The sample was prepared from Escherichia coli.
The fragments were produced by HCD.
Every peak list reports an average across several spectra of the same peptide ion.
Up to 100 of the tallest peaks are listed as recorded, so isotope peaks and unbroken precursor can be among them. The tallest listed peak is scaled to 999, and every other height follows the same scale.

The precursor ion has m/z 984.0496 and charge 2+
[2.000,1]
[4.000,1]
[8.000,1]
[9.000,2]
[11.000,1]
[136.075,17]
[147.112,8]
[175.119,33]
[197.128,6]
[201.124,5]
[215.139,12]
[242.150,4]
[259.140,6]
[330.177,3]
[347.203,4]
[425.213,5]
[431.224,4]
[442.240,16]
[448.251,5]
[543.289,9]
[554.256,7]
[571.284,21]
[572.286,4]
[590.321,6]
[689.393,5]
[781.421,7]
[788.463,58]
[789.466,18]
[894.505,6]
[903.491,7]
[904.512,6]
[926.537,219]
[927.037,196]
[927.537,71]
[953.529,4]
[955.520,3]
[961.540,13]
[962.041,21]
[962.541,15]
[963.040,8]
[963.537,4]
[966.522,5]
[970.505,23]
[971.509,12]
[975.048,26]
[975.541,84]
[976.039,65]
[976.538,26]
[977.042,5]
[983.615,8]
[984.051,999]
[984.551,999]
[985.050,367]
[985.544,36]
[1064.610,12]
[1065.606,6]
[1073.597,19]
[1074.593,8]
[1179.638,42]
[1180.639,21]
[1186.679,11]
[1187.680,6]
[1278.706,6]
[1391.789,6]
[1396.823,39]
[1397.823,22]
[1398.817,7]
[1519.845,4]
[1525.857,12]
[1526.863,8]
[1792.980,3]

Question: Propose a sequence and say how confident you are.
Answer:
- DGIREPILGLDVLQTATR, very high

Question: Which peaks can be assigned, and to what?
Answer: y1 at 175.119 | int LQ at 242.150 | y2-NH3 at 259.140 | y3-NH3 at 330.177 | y3 at 347.203 | b4-NH3 at 425.213 | y4-NH3 at 431.224 | b4 at 442.240 | y4 at 448.251 | a5 at 543.289 | b5-NH3 at 554.256 | b5 at 571.284 | b5 13C at 572.286 | b11²⁺ at 590.321 | y6 at 689.393 | b7 at 781.421 | y7 at 788.463 | y7 13C at 789.466 | b8 at 894.505 | y8 at 903.491 | y17²⁺ at 926.537 | y17²⁺ 13C at 927.037 | y17²⁺ 13C2 at 927.537 | prec-H2O²⁺ at 975.048 | prec-NH3²⁺ at 975.541 | prec-NH3²⁺ 13C at 976.039 | prec-NH3²⁺ 13C2 at 976.538 | prec-NH3²⁺ 13C3 at 977.042 | prec²⁺ at 984.051 | prec²⁺ 13C at 984.551 | prec²⁺ 13C2 at 985.050 | prec²⁺ 13C3 at 985.544 | b10 at 1064.610 | b10 13C at 1065.606 | y10 at 1073.597 | y10 13C at 1074.593 | b11 at 1179.638 | b11 13C at 1180.639 | y11 at 1186.679 | y11 13C at 1187.680 | b12 at 1278.706 | b13 at 1391.789 | y13 at 1396.823 | y13 13C at 1397.823 | y13 13C2 at 1398.817 | b14 at 1519.845 | y14 at 1525.857 | y14 13C at 1526.863 | b17 at 1792.980